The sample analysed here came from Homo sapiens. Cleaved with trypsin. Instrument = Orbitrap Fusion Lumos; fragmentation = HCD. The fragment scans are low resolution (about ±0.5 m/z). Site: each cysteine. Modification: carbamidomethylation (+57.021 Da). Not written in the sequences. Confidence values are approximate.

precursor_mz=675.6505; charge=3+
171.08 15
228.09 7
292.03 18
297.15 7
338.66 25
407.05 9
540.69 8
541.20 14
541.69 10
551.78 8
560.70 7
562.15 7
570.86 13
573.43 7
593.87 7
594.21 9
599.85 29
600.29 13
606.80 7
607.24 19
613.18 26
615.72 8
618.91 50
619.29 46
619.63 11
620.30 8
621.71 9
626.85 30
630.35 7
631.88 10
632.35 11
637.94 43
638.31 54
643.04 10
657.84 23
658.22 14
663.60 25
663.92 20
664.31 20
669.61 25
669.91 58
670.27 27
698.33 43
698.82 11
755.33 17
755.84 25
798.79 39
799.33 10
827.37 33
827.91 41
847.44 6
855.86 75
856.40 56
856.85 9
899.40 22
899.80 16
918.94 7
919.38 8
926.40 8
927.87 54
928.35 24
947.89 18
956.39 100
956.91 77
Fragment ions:
y7^2: 338.66
y15^2: 698.33
y16^2 +N: 755.84
y17^2 +S: 798.79
y18^2 +G: 827.37
y19^2 +G: 855.86
y20^2 +S: 899.40
y21^2 +G: 927.87
y21^3: 618.91
y22^2 +G: 956.39
y22^3: 638.31
b2 +LG: 171.08
b3 +G: 228.09
b8: 630.35
b22^2: 926.40
y21-18^2: 918.94
b4-18: 297.15
b8-17 or y21-18^3: 613.18
Match: LGGSGGSNGSSSGKTDSGGGSRR - very strong, 99%
Formula: C75H129N31O35
Calculated monoisotopic mass: 2023.9267 Da
Precursor mass error: +1.4 ppm
Explained intensity: 40%
Species: Homo sapiens
Stretches of unproven order: G9-D16, S17-R22